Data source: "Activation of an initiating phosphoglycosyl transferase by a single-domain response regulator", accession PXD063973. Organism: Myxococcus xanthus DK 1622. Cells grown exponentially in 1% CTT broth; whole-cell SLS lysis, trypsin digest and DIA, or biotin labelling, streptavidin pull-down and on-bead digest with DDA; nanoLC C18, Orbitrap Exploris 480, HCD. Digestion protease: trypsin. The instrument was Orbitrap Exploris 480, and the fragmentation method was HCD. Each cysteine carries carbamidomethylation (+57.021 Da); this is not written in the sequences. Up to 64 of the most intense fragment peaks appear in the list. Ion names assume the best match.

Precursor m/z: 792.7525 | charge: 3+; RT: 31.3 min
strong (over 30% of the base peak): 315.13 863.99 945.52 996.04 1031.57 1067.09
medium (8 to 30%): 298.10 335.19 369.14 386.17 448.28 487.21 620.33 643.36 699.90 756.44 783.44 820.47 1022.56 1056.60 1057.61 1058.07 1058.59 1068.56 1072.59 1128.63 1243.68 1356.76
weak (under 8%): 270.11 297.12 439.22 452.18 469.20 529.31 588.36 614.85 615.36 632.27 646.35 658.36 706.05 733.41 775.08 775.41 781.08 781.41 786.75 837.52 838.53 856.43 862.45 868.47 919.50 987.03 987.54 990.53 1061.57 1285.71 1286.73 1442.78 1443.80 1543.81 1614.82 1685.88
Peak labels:
297.12	b3-18
298.10	b3-17
315.13	b3
335.19	y3
369.14	b4-17
386.17	b4
448.28	y4
469.20	b5-18
487.21	b5
614.85	y11^2
615.36	y11^2 13C
620.33	y6
632.27	b6-18
643.36	y12^2
699.90	y13^2
733.41	y7
756.44	y14^2
786.75	prec-18^3
820.47	y15^2
862.45	y8
863.99	y16^2
945.52	y17^2
987.03	y18-18^2
987.54	y18-17^2
996.04	y18^2
1022.56	y19-18^2
1031.57	y19^2
1058.07	y20-18^2
1067.09	y20^2
1072.59	y10
1285.71	y12
Likeliest peptide: DQAATYSQLLGRPIEIGDISTK
Confidence: 0.99
Close rivals: none found
Calculated monoisotopic mass: 2375.2333 Da
Intensity explained: 76%
Bonds covered: 16 of 21
Protein match: AsmA family protein (MXAN_0182, Q1DFV8)
Residues: 44-65
Organism: Myxococcus xanthus